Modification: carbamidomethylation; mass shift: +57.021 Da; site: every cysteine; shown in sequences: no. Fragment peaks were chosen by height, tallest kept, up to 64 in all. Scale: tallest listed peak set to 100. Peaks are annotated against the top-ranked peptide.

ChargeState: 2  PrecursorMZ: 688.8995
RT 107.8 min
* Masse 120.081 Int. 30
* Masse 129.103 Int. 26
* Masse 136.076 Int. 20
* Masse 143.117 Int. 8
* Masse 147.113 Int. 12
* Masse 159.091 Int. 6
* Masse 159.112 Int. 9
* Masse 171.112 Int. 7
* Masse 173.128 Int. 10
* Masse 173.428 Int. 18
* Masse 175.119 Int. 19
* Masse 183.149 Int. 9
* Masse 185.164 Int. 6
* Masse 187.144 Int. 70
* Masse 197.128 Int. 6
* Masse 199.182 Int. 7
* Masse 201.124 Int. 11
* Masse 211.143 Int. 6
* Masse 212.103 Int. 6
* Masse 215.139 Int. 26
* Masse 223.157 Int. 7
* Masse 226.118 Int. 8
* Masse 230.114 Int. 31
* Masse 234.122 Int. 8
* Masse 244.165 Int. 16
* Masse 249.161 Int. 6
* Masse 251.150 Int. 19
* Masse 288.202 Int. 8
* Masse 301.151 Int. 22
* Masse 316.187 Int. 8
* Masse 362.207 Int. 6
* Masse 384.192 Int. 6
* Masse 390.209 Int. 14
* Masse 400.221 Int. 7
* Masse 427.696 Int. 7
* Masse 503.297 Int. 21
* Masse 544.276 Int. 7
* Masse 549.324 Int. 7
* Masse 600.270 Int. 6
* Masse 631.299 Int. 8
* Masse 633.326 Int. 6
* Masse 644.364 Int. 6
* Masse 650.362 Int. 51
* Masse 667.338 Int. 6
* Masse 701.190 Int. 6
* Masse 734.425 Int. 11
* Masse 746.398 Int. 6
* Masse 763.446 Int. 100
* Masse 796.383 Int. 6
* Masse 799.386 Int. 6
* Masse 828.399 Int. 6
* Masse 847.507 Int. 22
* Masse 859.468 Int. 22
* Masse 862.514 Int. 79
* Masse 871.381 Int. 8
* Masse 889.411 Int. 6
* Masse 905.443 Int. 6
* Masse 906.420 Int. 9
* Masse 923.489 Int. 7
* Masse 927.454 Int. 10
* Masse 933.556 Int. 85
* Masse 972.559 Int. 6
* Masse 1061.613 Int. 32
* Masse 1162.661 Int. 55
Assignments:
| m/z | ion |
|---|---|
| 120.08 | Imm-F |
| 143.12 | internal-AV-CO |
| 171.11 | internal-AV |
| 175.12 | y(1)+ |
| 187.14 | a(2)+ |
| 197.13 | b(2)-H2O+ |
| 212.10 | internal-TQ-H2O |
| 215.14 | b(2)+ |
| 230.11 | internal-TQ |
| 301.15 | internal-TQA |
| 316.19 | b(3)+ |
| 390.21 | y(3)+ |
| 400.22 | internal-TQAV |
| 503.30 | y(4)+ |
| 650.36 | y(5)+ |
| 763.45 | y(6)+ |
| 862.51 | y(7)+ |
| 933.56 | y(8)+ |
| 1061.61 | y(9)+ |
| 1162.66 | y(10)+ |
Peptide: TITQAVIFINTR
Confidence in the match: 0.75
Other candidates: TITQAVIFLNTR (0.25)

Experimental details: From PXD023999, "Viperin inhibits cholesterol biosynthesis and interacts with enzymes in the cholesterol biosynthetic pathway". The sample was sourced from Homo sapiens. The sample: strain: HEK293T; material: cells; genotype: 3x-FLAG-viperin overexpression; treatment: anti-FLAG pull-down; extract: anti-FLAG immunoprecipitation. Proteins were proteolysed with trypsin. Mass spectrometer: Orbitrap Fusion. Fragmentation method: HCD.